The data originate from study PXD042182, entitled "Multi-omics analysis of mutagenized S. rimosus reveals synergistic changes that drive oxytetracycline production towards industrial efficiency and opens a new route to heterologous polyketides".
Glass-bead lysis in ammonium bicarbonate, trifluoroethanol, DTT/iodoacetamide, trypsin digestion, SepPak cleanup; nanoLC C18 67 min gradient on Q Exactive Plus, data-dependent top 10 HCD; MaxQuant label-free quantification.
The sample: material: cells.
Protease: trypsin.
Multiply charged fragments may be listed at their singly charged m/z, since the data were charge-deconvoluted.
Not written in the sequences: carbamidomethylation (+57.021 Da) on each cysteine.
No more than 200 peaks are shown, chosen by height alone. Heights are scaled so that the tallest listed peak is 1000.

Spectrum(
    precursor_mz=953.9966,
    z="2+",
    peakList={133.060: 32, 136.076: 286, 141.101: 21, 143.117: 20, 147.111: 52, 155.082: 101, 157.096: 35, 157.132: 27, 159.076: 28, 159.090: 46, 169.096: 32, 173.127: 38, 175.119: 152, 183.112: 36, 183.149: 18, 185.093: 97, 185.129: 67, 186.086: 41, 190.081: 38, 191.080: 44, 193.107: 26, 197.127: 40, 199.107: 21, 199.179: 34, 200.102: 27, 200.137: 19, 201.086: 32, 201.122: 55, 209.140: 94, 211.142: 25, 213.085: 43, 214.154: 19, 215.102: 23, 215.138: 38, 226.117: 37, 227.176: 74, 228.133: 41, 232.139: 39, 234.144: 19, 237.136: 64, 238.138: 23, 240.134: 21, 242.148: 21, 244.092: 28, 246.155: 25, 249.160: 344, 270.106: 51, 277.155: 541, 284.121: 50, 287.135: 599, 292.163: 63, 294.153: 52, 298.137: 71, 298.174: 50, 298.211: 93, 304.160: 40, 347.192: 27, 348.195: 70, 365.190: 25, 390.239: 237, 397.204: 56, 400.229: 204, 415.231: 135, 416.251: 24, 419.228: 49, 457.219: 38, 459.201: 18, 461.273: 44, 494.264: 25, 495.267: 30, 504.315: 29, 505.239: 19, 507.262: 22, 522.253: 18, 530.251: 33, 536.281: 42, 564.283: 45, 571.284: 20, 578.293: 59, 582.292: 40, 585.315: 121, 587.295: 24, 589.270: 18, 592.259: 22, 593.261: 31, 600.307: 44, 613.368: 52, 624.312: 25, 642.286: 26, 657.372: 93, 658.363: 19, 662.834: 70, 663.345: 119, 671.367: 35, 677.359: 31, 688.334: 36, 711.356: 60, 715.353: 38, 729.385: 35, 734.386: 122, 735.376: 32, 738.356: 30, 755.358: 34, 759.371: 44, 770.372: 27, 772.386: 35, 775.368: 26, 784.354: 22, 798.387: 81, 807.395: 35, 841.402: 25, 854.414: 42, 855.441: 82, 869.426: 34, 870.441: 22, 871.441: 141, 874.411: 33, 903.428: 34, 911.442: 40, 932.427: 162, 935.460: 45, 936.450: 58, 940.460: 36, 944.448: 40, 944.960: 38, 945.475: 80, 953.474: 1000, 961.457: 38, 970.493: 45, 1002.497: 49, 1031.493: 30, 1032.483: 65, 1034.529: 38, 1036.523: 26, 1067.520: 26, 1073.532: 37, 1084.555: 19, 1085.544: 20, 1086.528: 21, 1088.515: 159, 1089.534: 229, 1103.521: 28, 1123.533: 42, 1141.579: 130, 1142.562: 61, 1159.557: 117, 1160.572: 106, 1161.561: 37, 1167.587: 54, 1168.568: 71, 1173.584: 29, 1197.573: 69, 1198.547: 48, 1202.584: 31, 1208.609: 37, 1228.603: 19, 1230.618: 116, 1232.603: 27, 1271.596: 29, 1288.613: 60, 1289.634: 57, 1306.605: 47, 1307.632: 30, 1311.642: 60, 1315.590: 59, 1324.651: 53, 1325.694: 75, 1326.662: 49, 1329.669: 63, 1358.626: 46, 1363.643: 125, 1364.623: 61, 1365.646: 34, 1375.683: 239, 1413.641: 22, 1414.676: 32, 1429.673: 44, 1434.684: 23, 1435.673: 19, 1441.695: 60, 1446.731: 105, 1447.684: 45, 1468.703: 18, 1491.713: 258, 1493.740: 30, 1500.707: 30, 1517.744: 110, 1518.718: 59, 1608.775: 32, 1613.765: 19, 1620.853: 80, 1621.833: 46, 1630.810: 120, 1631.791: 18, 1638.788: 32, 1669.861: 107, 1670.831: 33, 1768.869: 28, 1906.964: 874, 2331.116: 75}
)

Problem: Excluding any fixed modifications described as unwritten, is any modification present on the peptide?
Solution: No modification to report.

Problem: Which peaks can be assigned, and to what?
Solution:
133.06 y1
190.08 y2
287.14 y3
415.23 y4
578.29 y5
677.36 y6
734.39 y7
871.44 y8
970.49 y9
1084.56 y10
1141.58 y11
571.28 y11^2+
1375.68 y13
688.33 y13^2+
1446.73 y14
1517.74 y15
759.37 y15^2+
1630.81 y16
277.16 b2
390.24 b3
461.27 b4
1173.58 b11
587.30 b11^2+
1230.62 b12
1329.67 b13
1620.85 b15
270.11 y3-NH3
854.41 y8-NH3
1067.52 y10-NH3
1271.60 y12-NH3
1358.63 y13-NH3
1429.67 y14-NH3
715.35 y14-NH3^2+
1500.71 y15-NH3
807.40 y16-NH3^2+
738.36 b14-NH3^2+
249.16 a2
945.48 parent-NH3^2+
298.21 LLA internal
457.22 HGVY internal
136.08 Imm-Y

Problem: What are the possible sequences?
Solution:
  YLLAASFGNVHGVYKPGN (almost certain, 99%)

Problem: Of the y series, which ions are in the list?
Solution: y1, y2, y3, y4, y5, y6, y7, y8, y9, y10, y11, y13, y14, y15 and y16.

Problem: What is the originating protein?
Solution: Fructose-bisphosphate aldolase (fba2, A0ABY3Z4Z8), residues 202 to 219.

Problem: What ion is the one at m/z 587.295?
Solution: Ion b11^2+ is the peak at m/z 587.295: the first 11 residues (YLLAASFGNVH), charge 2+.